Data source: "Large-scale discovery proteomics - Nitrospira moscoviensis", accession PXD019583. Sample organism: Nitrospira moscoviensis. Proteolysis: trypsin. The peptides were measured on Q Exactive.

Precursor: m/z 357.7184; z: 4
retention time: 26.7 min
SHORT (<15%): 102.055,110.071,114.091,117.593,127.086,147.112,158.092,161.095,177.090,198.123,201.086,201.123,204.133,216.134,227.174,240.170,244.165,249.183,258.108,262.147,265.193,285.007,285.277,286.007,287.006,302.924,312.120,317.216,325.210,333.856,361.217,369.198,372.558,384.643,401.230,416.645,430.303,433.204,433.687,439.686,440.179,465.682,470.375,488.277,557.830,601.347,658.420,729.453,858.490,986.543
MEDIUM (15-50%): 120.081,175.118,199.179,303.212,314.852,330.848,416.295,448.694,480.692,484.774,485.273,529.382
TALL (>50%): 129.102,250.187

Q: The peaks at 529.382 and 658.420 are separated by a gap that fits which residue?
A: Observed difference: 129.038. Matching residue: glutamate (E). Residue mass: 129.043.

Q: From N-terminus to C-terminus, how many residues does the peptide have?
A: Residue count: 12.

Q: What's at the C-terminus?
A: Arginine, symbol R.

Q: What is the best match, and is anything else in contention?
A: LISKQEAEIIKR
Assignment confidence: 99%

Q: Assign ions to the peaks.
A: 175.118 = y1+, 303.212 = y2+, 416.295 = y3+, 529.382 = y4+, 265.193 = y4++, 658.420 = y5+, 729.453 = y6+, 557.830 = y9++, 601.347 = y10++, 401.230 = y10+++, 227.174 = b2+, 158.092 = y1-NH3+, 484.774 = y8-H2O++, 485.273 = y8-NH3++, 199.179 = a2+, 102.055 = imm E

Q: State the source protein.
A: ATP citrate lyase, alpha subunit (aclA, A0A0K2G940), residues 396 to 407.

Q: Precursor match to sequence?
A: By calculation the m/z is 357.7200, which means an error of -4.4 ppm.

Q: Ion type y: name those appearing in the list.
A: y1, y2, y3, y4, y5, y6, y9 and y10.